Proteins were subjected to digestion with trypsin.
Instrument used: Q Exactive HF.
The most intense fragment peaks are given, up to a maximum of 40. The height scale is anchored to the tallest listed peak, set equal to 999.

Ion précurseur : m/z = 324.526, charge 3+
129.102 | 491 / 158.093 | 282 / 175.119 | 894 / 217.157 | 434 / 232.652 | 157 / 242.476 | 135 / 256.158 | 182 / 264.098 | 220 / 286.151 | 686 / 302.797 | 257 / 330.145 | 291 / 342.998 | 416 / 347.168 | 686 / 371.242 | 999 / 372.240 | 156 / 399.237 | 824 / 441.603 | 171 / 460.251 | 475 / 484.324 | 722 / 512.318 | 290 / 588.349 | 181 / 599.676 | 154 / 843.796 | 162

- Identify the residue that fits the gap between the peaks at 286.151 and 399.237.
  Here the gap is 113.086, a match for leucine or isoleucine (L/I) with its residue mass of 113.084.

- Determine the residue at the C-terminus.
  Residue: arginine (R).

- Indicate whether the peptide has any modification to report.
  No, nothing to report.

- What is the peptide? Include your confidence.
  RELIIGDR, high, 99%

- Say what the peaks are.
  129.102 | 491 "?" / 158.093 | 282 "y1-NH3+" / 175.119 | 894 "y1+" / 217.157 | 434 "?" / 232.652 | 157 "?" / 242.476 | 135 "?" / 256.158 | 182 "?" / 264.098 | 220 "?" / 286.151 | 686 "b2+" / 302.797 | 257 "?" / 330.145 | 291 "y3-NH3+" / 342.998 | 416 "?" / 347.168 | 686 "y3+" / 371.242 | 999 "a3+" / 372.240 | 156 "?" / 399.237 | 824 "b3+" / 441.603 | 171 "?" / 460.251 | 475 "y4+" / 484.324 | 722 "a4+" / 512.318 | 290 "b4+" / 588.349 | 181 "?" / 599.676 | 154 "?" / 843.796 | 162 "?"

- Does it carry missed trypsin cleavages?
  After R1; 1 in total.

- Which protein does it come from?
  ATP synthase subunit alpha (An16g07410, A0A254U3Q8, Aspergillus niger), residues 210 to 217 (not unique: other genes encoding it, 8).